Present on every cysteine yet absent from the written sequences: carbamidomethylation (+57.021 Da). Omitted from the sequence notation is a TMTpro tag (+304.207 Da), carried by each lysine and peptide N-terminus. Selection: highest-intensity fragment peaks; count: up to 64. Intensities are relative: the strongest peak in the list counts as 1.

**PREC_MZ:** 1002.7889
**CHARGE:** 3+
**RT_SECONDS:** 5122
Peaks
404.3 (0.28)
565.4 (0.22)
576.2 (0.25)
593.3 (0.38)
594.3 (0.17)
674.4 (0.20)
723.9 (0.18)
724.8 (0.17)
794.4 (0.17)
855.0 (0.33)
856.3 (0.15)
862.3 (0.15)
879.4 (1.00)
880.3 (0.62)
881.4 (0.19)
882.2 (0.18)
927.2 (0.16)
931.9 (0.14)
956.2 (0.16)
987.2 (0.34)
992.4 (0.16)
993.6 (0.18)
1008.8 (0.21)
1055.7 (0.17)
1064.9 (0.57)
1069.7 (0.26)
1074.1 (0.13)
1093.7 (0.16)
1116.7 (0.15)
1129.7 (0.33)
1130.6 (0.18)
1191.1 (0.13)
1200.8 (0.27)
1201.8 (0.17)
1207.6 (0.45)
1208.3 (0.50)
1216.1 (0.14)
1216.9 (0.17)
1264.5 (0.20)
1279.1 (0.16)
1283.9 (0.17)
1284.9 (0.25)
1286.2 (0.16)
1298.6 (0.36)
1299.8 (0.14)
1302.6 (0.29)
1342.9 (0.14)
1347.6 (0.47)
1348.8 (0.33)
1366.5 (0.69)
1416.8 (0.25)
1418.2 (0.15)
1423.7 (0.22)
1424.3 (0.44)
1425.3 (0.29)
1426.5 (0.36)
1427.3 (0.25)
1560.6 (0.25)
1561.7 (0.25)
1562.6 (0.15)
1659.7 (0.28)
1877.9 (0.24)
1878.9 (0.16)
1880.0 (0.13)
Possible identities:
1. VGDSMSMGNDFDVFAHIGNDTSETR, 99%
Precursor mass error: -0.2 ppm
Measured neutral mass: 3005.345 Da
Peak labels: 593.3 = y5 | 879.4 = y8 +GND | 992.4 = y9 +I | 1129.7 = y10 +H | 565.4 = y10++ | 1200.8 = y11 +A | 1347.6 = y12 +F | 674.4 = y12++ | 723.9 = y13++ +V | 855.0 = y15++ +FD | 1216.1 = y22++ | 404.3 = b1 +V | 794.4 = b5 | 1069.7 = b8 +SMG | 1298.6 = b10 +ND | 1560.6 = b12 +FD | 1659.7 = b13 +V | 1877.9 = b15 +FA | 1064.9 = b17++ +HI | 1207.6 = b20++ +GND | 1366.5 = b23++ +TSE | 1416.8 = b24++ +T | 1264.5 = y23-H2O++ | 1055.7 = b17-H2O++ | 576.2 = b3 or y5-NH3 | 594.3 = y5 isotope | 880.3 = y8 isotope | 1130.6 = y10 isotope | 1201.8 = y11 isotope | 1299.8 = b10 isotope | 1348.8 = y12 isotope | 1878.9 = b15 isotope

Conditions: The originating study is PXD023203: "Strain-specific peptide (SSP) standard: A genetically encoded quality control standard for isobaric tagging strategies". The biological source of the sample is Mus musculus. The proteins underwent trypsin digestion. Acquisition: CID on Orbitrap Eclipse. Fragment masses are of low resolution, good to about 0.5 m/z.